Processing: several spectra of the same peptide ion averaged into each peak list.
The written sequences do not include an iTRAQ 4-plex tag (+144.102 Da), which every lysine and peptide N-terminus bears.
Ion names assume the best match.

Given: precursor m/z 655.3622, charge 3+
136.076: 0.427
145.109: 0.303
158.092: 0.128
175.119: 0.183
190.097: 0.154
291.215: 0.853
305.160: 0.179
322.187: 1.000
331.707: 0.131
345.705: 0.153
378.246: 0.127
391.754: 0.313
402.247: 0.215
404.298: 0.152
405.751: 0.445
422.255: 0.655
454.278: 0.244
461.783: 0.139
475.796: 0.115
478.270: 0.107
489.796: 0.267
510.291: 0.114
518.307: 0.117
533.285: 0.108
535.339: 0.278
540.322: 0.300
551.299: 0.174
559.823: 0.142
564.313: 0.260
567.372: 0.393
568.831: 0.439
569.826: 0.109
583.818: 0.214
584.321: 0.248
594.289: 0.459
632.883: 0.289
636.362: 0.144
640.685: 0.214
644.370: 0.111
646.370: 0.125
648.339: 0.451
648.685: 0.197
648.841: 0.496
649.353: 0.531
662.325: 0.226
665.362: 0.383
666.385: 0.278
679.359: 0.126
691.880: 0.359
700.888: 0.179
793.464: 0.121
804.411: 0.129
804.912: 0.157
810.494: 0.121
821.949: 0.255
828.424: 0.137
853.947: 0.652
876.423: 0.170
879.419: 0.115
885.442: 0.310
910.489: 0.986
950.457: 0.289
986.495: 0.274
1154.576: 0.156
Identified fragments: 136.076 Y immonium | 145.109 whole tag | 158.092 y1-NH3 | 175.119 y1 | 305.160 y2-NH3 | 322.187 y2 | 405.751 b6^2 | 454.278 b7^2 | 489.796 b8^2 | 540.322 b9^2 | 559.823 b10-H2O^2 | 564.313 y4 | 567.372 b4-NH3 | 568.831 b10^2 | 648.339 y5-NH3 | 649.353 precursor-H2O^3 | 665.362 y5 | 691.880 b12-H2O^2 | 700.888 b12^2 | 793.464 b6-NH3 | 804.411 y14^2 | 804.912 y14^2 M+1 | 810.494 b6 | 821.949 b14^2 | 828.424 y6 | 853.947 y15^2 | 885.442 y7 | 986.495 y8 | 1154.576 y10
Match: LVARPEPATGYTLEFR (prob. 99%)
Calculated monoisotopic mass: 1963.0649 Da; Matched intensity: 51%; Order not shown by the fragments: A3-E6, L13-E14

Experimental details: Sample species: Plasmodium falciparum. Dissociation method: HCD.